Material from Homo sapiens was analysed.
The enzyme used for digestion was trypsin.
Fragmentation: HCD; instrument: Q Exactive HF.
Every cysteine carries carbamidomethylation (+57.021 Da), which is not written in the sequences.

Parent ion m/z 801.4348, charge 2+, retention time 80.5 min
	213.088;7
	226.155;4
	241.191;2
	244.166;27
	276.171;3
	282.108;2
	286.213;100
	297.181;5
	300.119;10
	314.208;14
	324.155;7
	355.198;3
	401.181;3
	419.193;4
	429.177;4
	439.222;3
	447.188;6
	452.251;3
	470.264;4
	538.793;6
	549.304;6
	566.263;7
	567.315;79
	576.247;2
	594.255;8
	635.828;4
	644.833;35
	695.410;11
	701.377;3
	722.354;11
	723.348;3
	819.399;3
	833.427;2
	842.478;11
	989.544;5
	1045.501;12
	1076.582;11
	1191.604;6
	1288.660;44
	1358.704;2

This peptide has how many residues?
Length: 13 residues.

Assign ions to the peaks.
ion	m/z
a2	286.213
y5	567.315
y11	1288.660
y11++	644.833
y2	244.166
b2	314.208
internal PDSFFK	722.354
y9	1076.582
y7	842.478
y6	695.410
internal PDS	300.119
internal PDSFF	594.255
internal PD	213.088
internal PPE	324.155
internal PDSF	447.188
y9++	538.793
y10	1191.604
y5-H2O	549.304
b2-NH3	297.181
y8	989.544
y11-H2O++	635.828
y2-H2O	226.155
y4	470.264
y4-H2O	452.251
y12++	701.377
y3-H2O	355.198
internal FK	276.171
b11	1358.704
internal PDS-H2O	282.108

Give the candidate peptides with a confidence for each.
K(lac)LPDSFFKPPEPK
Confidence: 90%

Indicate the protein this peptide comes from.
Transcriptional coactivator YAP1 (YAP1, P46937), residues 90 to 102.

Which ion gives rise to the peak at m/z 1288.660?
Identity of m/z 1288.660: y11 - the last 11 residues (PDSFFKPPEPK), charge 1+.

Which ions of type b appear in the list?
b2 and b11.

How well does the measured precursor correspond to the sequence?
Referenced to the computed m/z of 801.4323, the error is +3.1 ppm.